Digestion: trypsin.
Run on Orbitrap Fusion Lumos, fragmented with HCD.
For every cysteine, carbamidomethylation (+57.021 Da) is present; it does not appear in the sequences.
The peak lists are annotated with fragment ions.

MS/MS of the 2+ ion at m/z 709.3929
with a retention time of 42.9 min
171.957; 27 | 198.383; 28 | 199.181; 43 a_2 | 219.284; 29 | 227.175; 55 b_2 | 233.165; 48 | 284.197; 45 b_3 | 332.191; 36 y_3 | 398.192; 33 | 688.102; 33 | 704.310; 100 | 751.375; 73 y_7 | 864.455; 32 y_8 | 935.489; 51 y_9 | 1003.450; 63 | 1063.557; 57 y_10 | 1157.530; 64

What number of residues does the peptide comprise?
Peptide length = 14 residues.

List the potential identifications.
LLGAQALANAYGQK [almost certain]

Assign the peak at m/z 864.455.
m/z 864.455 is labelled y_8, which refers to the last 8 residues (LANAYGQK), charge 1+.

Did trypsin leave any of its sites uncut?
None were missed.

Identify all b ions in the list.
b2 and b3.